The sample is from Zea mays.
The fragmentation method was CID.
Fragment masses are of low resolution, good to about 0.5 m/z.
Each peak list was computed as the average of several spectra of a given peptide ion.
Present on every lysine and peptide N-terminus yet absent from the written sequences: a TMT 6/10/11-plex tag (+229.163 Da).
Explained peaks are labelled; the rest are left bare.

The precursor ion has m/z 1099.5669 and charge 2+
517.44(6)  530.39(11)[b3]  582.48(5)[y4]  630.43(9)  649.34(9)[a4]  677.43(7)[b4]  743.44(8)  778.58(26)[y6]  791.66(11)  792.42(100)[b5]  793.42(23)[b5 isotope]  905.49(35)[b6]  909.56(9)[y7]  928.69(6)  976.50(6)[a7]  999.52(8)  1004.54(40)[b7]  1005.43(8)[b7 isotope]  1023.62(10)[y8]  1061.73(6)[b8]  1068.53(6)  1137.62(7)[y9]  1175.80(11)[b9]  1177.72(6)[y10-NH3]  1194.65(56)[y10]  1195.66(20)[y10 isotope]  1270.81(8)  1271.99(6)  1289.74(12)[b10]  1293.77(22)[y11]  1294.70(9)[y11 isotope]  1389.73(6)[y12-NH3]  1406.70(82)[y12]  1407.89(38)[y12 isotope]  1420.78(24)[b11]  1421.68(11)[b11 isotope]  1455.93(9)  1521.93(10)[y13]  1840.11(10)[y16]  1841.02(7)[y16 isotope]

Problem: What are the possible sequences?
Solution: EGNFDLVGNNMPVFFIR - very high, 99%

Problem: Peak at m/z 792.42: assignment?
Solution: That's b5 at m/z 792.42, in other words the first 5 residues (EGNFD), charge 1+.